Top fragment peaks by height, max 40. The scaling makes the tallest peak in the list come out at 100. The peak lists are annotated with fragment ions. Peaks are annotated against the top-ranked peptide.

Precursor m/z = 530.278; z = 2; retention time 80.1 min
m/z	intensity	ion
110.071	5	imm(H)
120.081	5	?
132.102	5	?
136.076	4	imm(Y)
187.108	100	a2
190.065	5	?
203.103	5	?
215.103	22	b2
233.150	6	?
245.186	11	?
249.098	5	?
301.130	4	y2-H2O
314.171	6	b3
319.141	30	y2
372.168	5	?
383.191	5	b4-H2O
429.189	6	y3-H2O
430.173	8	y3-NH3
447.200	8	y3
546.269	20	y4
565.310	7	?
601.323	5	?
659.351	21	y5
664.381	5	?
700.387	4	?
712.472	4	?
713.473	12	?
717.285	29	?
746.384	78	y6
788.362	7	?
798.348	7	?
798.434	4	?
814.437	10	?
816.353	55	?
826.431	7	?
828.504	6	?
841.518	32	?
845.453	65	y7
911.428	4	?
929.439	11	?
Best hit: DVVSLVQHY
ID confidence: 99%
Not ruled out: none close
Mods: none; Elemental formula: C48H74N12O15; Share of listed intensity explained: 60%; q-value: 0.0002; Protein: Cytokine-inducible SH2-containing protein (CISH, Q9NSE2); Species: Homo sapiens; Order taken from the database: D1-V2, H8-Y9
Further peaks fit a co-eluting peptide: SHFSEEVLL [z=2] - y1 132.102, y2 245.186, b3 372.168, b6 717.285, b7 816.353, b8 929.439

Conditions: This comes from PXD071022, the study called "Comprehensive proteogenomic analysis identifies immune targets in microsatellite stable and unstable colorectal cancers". Taxonomy: Homo sapiens. The sample: material: primary tumor tissue (colon); clinical group: colorectal adenocarcinoma; extract: HLA class I peptides (W6/32 immunoprecipitation). No enzymatic digestion preceded the measurement of these peptides. Data were collected on Orbitrap Ascend.